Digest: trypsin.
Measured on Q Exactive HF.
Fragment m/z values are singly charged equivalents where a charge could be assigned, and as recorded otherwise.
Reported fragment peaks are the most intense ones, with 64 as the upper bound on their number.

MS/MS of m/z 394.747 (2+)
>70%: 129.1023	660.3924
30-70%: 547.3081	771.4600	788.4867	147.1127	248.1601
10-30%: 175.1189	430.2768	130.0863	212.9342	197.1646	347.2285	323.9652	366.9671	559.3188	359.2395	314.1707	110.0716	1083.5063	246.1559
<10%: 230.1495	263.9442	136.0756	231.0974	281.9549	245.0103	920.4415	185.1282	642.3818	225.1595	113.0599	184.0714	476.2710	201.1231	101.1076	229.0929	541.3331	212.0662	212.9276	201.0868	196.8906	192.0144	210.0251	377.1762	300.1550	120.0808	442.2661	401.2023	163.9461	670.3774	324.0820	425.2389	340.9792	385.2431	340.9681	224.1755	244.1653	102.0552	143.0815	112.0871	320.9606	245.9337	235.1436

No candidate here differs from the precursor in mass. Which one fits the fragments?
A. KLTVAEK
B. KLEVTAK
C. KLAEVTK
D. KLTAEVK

Answer: C, KLAEVTK. For the b and y ions, the match counts are 4 for A, 4 for B, 9 for C and 4 for D.

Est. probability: 99%
Marked peaks: 101.1076 = a(1)+, 102.0552 = E immonium, 129.1023 = y(1)-H2O+, 130.0863 = y(1)-NH3+, 147.1127 = y(1)+, 224.1755 = b(2)-H2O+, 225.1595 = b(2)-NH3+, 230.1495 = y(2)-H2O+, 248.1601 = y(2)+, 300.1550 = internal AEV, 314.1707 = internal LAE, 347.2285 = y(3)+, 401.2023 = internal AEVT, 425.2389 = b(4)-NH3+, 442.2661 = b(4)+, 476.2710 = y(4)+, 541.3331 = b(5)+, 547.3081 = y(5)+, 642.3818 = b(6)+, 660.3924 = y(6)+, 788.4867 = prec+